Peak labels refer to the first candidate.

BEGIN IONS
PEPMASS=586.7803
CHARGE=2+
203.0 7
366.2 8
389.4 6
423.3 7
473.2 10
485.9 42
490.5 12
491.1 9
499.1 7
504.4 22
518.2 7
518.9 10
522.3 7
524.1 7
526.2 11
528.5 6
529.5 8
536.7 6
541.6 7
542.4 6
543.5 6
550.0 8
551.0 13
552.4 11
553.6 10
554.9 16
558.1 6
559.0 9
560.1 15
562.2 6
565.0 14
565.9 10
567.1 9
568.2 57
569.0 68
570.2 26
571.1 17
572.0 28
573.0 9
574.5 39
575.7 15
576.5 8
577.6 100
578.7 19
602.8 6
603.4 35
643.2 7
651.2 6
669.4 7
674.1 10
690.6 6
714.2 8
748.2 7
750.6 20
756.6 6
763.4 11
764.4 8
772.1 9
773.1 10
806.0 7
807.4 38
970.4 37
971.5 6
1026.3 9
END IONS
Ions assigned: y3+ 389.4 | y4+ 504.4 | y5+ 603.4 | y6+ 750.6 | y7+ 807.4 | y8+ 970.4 | y8++ 485.9 | y9++ 543.5 | b2+ 203.0 | b3+ 366.2 | b4+ 423.3 | b6+ 669.4 | b9+ 1026.3 | b5-H2O+ 552.4 | b6-H2O+ 651.2 | parent-H2O++ 577.6 | y8+ M+1 971.5
Best hit: SDYGFVDIEK [firm]
Modified residues: none
Elemental formula: C53H77N11O19
Backbone bonds with an ion: 8 of 9
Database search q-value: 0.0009
Neutral mass: 1171.546 Da
Stretches of unproven order: I8-E9

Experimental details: Species in the dataset: Bathymodiolus thermophilus and Bathymodiolus azoricus. Enzyme used for proteolysis: trypsin. MS2 resolution: low (0.5 m/z tolerance).